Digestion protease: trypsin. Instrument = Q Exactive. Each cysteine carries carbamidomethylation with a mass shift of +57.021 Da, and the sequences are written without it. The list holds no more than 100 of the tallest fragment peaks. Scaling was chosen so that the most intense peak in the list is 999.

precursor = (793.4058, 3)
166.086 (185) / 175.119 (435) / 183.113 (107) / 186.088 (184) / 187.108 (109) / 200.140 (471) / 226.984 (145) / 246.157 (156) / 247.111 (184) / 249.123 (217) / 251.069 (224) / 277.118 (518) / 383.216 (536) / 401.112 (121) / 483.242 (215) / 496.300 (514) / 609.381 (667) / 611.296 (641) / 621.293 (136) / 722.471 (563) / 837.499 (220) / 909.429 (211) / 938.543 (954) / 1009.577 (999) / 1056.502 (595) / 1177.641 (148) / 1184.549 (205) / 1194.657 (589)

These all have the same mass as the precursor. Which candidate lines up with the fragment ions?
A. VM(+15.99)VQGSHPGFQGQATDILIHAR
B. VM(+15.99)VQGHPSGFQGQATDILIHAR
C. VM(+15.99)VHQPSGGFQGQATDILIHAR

The answer is VM(+15.99)VHQPSGGFQGQATDILIHAR, option C. Series b and y, matched ions: 15 for A, 15 for B and 17 for C.

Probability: 0.99
Fragment annotation:
1009.577  y9
938.543  y8
609.381  y5
611.296  b5
1056.502  b10
1194.657  y11
722.471  y6
383.216  y3
496.300  y4
175.119  y1
837.499  y7
483.242  b4
909.429  b9
1184.549  b11
247.111  b2
186.088  int(QG)
246.157  y2
1177.641  y11-NH3
621.293  b12²⁺
183.113  b2-CH4SO